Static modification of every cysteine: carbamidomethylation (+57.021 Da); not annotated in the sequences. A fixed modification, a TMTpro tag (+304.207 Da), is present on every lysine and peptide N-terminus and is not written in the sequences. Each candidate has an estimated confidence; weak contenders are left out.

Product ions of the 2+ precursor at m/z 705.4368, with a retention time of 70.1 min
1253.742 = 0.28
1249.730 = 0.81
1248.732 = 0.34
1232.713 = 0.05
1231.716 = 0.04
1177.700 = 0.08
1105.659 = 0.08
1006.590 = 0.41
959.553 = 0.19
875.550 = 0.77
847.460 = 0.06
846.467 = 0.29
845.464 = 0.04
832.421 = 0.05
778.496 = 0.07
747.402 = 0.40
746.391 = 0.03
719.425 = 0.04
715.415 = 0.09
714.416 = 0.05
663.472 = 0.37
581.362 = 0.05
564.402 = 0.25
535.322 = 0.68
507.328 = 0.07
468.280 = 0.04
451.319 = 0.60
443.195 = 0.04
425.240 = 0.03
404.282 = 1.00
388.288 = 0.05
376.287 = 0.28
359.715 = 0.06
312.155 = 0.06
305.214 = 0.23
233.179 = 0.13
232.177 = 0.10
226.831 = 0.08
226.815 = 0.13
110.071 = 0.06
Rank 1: VMPDVIK (confidence 99%)
PTMs: only the fixed ones; Elemental formula: C52[13C]14H114N10[15N]4O16S; Calculated monoisotopic mass: 1408.8609 Da; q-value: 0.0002
Explained peaks:
305.214  tag ion
312.155  internal PDV
376.287  a1+
404.282  b1+
425.240  internal PDVI
443.195  internal MPDV
451.319  y1+
507.328  a2+
535.322  b2+
564.402  y2+
663.472  y3+
747.402  b4+
778.496  y4+
846.467  b5+
875.550  y5+
959.553  b6+
1006.590  y6+

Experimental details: Enzymatic digestion was performed using trypsin. Note that the instrument was Orbitrap Fusion Lumos.